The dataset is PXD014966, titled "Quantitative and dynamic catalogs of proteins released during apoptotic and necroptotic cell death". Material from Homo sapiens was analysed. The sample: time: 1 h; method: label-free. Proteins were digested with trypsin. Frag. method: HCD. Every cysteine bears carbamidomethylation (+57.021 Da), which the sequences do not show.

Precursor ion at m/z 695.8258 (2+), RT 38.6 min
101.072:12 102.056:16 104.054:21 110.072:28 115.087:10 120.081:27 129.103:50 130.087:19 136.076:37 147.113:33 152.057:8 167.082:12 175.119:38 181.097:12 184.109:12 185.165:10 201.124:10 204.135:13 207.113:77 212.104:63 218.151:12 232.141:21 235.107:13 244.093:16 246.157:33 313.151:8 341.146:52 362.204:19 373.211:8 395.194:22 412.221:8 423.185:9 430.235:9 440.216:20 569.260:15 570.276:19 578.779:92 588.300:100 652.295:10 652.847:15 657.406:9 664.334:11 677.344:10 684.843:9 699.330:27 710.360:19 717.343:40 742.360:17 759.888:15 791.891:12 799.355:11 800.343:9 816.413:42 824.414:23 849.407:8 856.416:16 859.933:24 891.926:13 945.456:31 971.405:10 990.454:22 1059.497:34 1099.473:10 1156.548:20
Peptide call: SFPNEVEPEGTGK (0.99)
Modified residues: none | Monoisotopic mass: 1389.6412 Da | Explained intensity: 57% | Bonds covered: 9 of 12 | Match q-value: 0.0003 | Protein's organism: Homo sapiens | Measured neutral mass: 1389.637 Da | Residues whose order the peaks leave open: S1-F2, P8-E9, G10-T11
Matched peaks:
102.056 → E immonium
120.081 → F immonium
129.103 → y1-H2O
130.087 → y1-NH3
147.113 → y1
184.109 → internal PN-CO
204.135 → y2
207.113 → a2
212.104 → internal PN
235.107 → b2
244.093 → internal NE
341.146 → internal PNE
362.204 → y4
440.216 → internal PNEV
569.260 → internal PNEVE
578.779 → y11^2
588.300 → y6
699.330 → y7-H2O
717.343 → y7
816.413 → y8
945.456 → y9
1059.497 → y10
1156.548 → y11